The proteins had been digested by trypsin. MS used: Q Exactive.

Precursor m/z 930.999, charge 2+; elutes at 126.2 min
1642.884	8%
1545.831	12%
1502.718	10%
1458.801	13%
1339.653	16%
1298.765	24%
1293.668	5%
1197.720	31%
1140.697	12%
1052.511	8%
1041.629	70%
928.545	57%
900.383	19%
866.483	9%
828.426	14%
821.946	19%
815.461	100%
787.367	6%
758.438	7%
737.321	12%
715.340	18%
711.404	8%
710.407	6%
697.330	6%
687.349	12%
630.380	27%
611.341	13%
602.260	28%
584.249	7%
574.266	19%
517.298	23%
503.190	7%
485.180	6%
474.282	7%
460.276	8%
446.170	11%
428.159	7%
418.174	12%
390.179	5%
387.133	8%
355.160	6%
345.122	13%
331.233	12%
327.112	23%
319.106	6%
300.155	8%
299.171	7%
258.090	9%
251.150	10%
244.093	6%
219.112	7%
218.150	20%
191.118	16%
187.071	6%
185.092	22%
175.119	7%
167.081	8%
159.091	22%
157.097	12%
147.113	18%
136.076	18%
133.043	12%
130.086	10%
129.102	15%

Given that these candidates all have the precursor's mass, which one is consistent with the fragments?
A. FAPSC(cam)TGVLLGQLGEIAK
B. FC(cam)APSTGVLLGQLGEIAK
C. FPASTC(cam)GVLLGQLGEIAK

Answer: A
Matched b and y fragment ions: 18 for A, 13 for B and 14 for C.

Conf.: very high
Labelled peaks: 129.102 = y1-H2O | 130.086 = y1-NH3 | 133.043 = immonium C(cam) | 147.113 = y1 | 157.097 = int. GV | 167.081 = int. PS-H2O | 185.092 = int. PS | 187.071 = int. GE | 191.118 = a2 | 218.150 = y2 | 219.112 = b2 | 299.171 = int. LGQ | 300.155 = int. LGE | 319.106 = int. C(cam)TG | 327.112 = int. PSC(cam)-H2O | 331.233 = y3 | 345.122 = int. PSC(cam) | 418.174 = int. C(cam)TGV | 446.170 = int. PSC(cam)T | 460.276 = y4 | 503.190 = int. PSC(cam)TG | 517.298 = y5 | 602.260 = int. PSC(cam)TGV | 630.380 = y6 | 758.438 = y7 | 815.461 = y8 | 821.946 = y16²⁺ | 928.545 = y9 | 1041.629 = y10 | 1140.697 = y11 | 1197.720 = y12 | 1298.765 = y13 | 1458.801 = y14 | 1545.831 = y15 | 1642.884 = y16
Another precursor seems to contribute: LHQDQDYPC(cam)EVVGSWNTWYGEQDQAVHLWR (4+), giving 175.119 = y1 | 251.150 = b2 | 474.282 = y3 | 611.341 = y4 | 710.407 = y5 | 737.321 = b6 | 900.383 = b7